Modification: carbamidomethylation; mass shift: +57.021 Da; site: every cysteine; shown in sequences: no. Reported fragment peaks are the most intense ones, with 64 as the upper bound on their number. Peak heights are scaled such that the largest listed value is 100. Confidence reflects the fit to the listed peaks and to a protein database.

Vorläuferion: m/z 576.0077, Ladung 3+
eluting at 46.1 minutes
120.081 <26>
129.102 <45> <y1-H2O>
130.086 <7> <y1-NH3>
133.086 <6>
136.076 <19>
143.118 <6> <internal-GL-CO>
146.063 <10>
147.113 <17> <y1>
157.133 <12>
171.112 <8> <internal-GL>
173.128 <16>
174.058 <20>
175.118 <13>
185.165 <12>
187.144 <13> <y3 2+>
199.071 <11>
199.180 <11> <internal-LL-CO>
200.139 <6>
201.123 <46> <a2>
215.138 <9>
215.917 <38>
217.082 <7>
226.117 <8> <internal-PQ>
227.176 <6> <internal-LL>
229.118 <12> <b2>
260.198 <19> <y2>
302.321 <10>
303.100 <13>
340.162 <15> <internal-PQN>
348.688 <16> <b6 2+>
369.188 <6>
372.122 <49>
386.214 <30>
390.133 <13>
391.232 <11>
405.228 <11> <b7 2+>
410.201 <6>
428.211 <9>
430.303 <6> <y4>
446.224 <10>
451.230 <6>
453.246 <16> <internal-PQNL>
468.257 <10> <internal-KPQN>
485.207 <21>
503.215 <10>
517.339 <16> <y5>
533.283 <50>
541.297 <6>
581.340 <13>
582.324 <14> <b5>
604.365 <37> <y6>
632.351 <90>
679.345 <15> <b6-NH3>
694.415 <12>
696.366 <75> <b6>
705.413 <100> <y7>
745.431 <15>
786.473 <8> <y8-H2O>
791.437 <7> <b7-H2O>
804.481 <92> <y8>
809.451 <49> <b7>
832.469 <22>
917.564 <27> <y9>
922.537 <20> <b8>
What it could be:
  DLKPQNLLVTSSGLLK, 0.99
Mods: none
Theoretical neutral mass: 1725.0036 Da
Error: -1.4 ppm
Explained intensity: 55%
Source protein: cyclin-dependent kinase (QR46_1334, A0A132NX73)
Position in protein: 133-148
Species: Giardia duodenalis
Measured neutral mass: 1725.001 Da
Residues whose order the peaks leave open: D1-L2, K3-Q5

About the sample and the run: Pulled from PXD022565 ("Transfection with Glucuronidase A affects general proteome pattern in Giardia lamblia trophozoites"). Sample origin: Giardia duodenalis assemblage B. Digestion of the proteins employed trypsin. These are HCD spectra acquired on Q Exactive HF.